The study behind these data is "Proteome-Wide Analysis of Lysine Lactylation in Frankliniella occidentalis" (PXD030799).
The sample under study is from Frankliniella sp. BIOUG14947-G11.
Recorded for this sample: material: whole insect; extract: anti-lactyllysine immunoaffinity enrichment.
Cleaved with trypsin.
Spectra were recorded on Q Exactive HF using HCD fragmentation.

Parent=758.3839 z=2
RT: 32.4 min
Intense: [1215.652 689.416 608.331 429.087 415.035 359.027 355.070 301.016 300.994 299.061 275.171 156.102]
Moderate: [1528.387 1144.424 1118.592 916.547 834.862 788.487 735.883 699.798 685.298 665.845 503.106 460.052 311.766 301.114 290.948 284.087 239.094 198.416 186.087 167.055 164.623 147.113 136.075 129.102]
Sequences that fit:
  ANDPSDQVTLK(+72.02)GAK, probability 85%
  anything else, probability 15%
Modifications: lactylation on K11
Formula: C63H106N18O25
Calculated monoisotopic mass: 1514.7577 Da
Precursor mass error: -2.9 ppm
Share of listed intensity explained: 42%
Bond coverage: 7 of 13
Source protein: Vigilin (LOC113201772, A0A6J1RST5)
Protein positions: 821-834
Precursor neutral mass: 1514.753 Da
Residues the ladder does not order: A1-N2, P4-D6, T9-K11, G12-A13
Fragment ions: y(1) +K (147.113), y(3) +GA (275.171), y(6) +TLK(+72.02) (689.416), y(7) +V (788.487), y(8) +Q (916.547), y(11) +PSD (1215.652), y(11) 2+ (608.331), y(12) 2+ +D (665.845), b(2) +AN (186.087), b(3) +D (301.114), y(1)-H2O (129.102), b(3)-NH3 (284.087)